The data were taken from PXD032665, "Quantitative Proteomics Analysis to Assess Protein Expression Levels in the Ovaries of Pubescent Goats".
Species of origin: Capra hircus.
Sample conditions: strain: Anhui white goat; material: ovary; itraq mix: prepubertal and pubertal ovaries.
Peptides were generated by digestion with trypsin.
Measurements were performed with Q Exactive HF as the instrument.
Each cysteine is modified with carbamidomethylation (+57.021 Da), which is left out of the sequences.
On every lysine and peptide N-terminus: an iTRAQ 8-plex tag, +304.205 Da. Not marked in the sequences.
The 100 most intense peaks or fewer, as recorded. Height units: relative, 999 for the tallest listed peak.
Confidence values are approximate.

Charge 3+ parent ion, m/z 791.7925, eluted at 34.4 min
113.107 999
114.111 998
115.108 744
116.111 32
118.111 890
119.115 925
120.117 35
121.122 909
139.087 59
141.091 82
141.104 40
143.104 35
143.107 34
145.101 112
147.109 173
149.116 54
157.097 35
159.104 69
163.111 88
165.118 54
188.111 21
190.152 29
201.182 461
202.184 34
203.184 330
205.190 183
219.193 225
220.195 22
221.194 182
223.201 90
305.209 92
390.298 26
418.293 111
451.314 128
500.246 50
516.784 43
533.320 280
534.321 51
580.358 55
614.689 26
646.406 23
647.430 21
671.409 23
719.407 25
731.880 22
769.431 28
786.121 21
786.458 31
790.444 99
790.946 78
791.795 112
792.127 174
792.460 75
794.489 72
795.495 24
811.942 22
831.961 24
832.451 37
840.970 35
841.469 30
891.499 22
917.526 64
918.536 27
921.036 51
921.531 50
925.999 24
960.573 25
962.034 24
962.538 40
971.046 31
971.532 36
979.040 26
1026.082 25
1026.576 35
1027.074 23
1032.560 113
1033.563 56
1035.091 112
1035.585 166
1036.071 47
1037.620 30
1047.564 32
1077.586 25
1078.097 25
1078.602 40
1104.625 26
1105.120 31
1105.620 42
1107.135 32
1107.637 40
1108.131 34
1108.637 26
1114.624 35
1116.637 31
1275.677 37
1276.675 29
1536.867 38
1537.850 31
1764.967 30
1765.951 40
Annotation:
m/z 113.107: reporter
m/z 114.111: reporter
m/z 115.108: reporter
m/z 116.111: reporter
m/z 118.111: reporter
m/z 119.115: reporter
m/z 120.117: reporter
m/z 121.122: reporter
m/z 305.209: whole tag
m/z 390.298: a1
m/z 418.293: b1
m/z 451.314: y1
m/z 500.246: DLRD internal
m/z 516.784: b6++
m/z 533.320: b2
m/z 534.321: b2 isotope
m/z 580.358: y2
m/z 646.406: b3
m/z 671.409: y6++
m/z 786.121: p-NH3+++
m/z 786.458: p-NH3+++ isotope
m/z 791.795: p+++
m/z 792.127: p+++ isotope
m/z 792.460: p+++ 2nd isotope
m/z 794.489: y4
m/z 795.495: y4 isotope
m/z 831.961: b9-H2O++
m/z 832.451: b9-NH3++
m/z 840.970: b9++
m/z 841.469: b9++ isotope
m/z 891.499: y5-H2O
m/z 917.526: b5
m/z 918.536: b5 isotope
m/z 921.036: y10++
m/z 921.531: y10++ isotope
m/z 962.034: b11++
m/z 962.538: b11++ isotope
m/z 1032.560: b6
m/z 1033.563: b6 isotope
Proposed sequence: LDLRDDKDTIEK
Reliability: secure
Could also be: none
Modified residues: only the fixed ones
Calculated mass: 2372.3679 Da
Precursor error: -5.2 ppm
Matched intensity: 66%
Stretches of unproven order: R4-D5, K7-D8